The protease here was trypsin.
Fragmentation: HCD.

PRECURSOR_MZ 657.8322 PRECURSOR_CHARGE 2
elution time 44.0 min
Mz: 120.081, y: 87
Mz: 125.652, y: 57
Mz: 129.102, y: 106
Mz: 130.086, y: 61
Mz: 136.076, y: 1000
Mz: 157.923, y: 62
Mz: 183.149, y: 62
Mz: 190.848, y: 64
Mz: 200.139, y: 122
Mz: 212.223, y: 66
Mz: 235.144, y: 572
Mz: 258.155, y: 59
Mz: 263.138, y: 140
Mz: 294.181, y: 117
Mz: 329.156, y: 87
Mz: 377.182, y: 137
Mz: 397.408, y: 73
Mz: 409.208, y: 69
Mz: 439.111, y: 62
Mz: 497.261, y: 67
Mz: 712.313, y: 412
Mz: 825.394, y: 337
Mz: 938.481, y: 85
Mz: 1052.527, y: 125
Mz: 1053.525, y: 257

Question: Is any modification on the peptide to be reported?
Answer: No, none.

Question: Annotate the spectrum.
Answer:
| m/z | ion |
|---|---|
| 294.181 | y2 |
| 409.208 | y3 |
| 712.313 | y6 |
| 825.394 | y7 |
| 938.481 | y8 |
| 1052.527 | y9 |
| 263.138 | b2 |
| 377.182 | b3 |
| 129.102 | y1-H2O |
| 130.086 | y1-NH3 |
| 235.144 | a2 |
| 120.081 | imm. F |
| 136.076 | imm. Y |

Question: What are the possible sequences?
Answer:
1. YVNLISSEDFK (prob. 0.99)

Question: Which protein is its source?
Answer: TPR repeat-containing protein (CD630_14380, Q18BV6), residues 143 to 153.

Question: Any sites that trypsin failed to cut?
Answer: Zero missed sites.

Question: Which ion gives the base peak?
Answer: The ion observed at m/z 136.076 is imm. Y. It represents the immonium ion of tyrosine.